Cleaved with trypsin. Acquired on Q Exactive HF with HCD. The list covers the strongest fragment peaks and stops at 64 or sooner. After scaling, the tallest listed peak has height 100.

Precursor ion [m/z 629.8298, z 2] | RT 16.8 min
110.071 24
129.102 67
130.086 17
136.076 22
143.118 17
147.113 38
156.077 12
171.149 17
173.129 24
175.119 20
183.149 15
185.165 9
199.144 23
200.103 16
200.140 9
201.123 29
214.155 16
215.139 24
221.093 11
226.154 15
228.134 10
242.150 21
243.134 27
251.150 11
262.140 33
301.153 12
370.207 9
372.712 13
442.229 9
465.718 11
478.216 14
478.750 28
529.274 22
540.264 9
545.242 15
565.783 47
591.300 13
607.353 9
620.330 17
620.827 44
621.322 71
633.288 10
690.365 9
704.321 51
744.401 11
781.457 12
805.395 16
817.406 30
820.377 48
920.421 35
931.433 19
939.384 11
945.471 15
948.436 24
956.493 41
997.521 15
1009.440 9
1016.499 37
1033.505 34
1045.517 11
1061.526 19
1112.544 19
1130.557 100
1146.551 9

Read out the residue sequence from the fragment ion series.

The precursor's neutral mass is 1257.645 Da, given m/z 629.8298 and charge 2+.

In the y series, reading runs from the C-terminus and begins at water plus a proton (19.018):
y1 147.113: +128.095 = K
y2 262.140: +115.027 = D
y4 478.216: +216.076 = a gap, perhaps D + T, or E + S
y5 591.300: +113.084 = L/I
y6 690.365: +99.065 = V
y7 805.395: +115.030 = D
y8 920.421: +115.026 = D
y9 1033.505: +113.084 = L/I
y10 1130.557: +97.052 = P
Gap between the last y ion and the whole peptide (MH+): 128.10 = K

b ions in order from the N-terminus, measured from a proton (1.007):
b2 226.154: +225.147 = a gap, perhaps K + P
b? 997.521: +771.367 = a gap, left open
b? 1112.544: +115.023 = D
Subtract the last b ion from the whole peptide (MH+, less water): 128.10 = K

Sequence with mass gaps: KPLDDVL[216.076]DK. L is written for L/I.

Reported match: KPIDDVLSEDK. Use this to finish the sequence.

SE accounts for the 216.076 gap (calc. 216.075).
Its calculated mass is 1257.645 Da, and the precursor gives 1257.645.

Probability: 0.99
Fragment ions:
- y1, 147.113
- y2, 262.140
- y4, 478.216
- y5, 591.300
- y6, 690.365
- y7, 805.395
- y8, 920.421
- y9, 1033.505
- y10, 1130.557
- y10++, 565.783
- b2, 226.154
- b9, 997.521
- b10, 1112.544
- y1-H2O, 129.102
- y1-NH3, 130.086
- prec-H2O++, 620.827
- prec-NH3++, 621.322
- int PIDDV, 540.264